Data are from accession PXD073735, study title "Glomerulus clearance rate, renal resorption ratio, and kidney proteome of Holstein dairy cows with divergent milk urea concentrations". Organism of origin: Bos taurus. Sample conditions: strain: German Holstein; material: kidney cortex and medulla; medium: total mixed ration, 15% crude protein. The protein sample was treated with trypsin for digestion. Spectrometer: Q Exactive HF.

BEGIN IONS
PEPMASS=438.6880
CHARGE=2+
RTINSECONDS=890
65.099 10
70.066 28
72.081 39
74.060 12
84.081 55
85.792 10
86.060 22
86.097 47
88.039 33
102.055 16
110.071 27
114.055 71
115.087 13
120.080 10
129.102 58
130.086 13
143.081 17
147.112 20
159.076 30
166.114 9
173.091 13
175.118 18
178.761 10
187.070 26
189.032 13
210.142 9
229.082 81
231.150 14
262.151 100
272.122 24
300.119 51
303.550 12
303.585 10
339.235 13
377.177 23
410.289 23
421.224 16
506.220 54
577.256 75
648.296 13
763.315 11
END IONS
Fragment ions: y1 (175.12), y2 (262.15), y3 (377.18), y4 (506.22), y5 (577.26), y6 (648.30), y7 (763.32), b1 (114.06), b2 (229.08), b3 (300.12), a1 (86.06), a3 (272.12), int(AA-CO) (115.09), int(AA) (143.08), int(DA-CO) (159.08), int(DA) (187.07), D immonium (88.04), E immonium (102.06)
Rank 1: [Acetyl]-ADAAEDSR (very strong, 99%)
Formula: C33H53N11O17
Error: -0.7 ppm
Share of listed intensity explained: 59%
Bond coverage: 7 of 7
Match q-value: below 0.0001
From protein: Pre-rRNA-processing protein TSR2 homolog (TSR2, Q3T090)
Protein's organism: Bos taurus
Residues whose order the peaks leave open: none